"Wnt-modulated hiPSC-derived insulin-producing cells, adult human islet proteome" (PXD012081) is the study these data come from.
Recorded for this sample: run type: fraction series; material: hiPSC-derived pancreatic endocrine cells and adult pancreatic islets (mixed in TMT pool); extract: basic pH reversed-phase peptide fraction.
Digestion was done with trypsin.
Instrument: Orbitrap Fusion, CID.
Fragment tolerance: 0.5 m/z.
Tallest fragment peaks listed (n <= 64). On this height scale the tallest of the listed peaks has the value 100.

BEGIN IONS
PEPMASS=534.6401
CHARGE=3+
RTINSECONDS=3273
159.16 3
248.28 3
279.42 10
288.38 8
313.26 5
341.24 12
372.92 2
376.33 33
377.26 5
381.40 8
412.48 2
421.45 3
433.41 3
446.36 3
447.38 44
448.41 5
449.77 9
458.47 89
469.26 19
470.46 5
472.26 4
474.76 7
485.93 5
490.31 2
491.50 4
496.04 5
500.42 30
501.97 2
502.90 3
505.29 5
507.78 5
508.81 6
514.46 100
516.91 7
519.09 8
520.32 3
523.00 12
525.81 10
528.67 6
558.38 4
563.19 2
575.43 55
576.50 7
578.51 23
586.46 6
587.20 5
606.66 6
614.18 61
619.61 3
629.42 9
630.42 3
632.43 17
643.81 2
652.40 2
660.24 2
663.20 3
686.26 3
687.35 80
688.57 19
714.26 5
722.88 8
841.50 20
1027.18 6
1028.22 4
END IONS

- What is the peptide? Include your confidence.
  1. (tmt)-GLSAEPGWQAK(tmt), 99%

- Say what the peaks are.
  376.33 (y1); 447.38 (y2); 575.43 (y3); 288.38 (y3^2); 458.47 (y6^2); 523.00 (y7^2); 687.35 (b5); 841.50 (b7); 421.45 (b7^2); 514.46 (b8^2); 578.51 (b9^2); 614.18 (b10^2); 469.26 (b3-H2O); 159.16 (imm(W)); 377.26 (y1 isotope); 448.41 (y2 isotope); 470.46 (b3-H2O isotope); 576.50 (y3 isotope)

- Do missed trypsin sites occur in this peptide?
  No missed sites.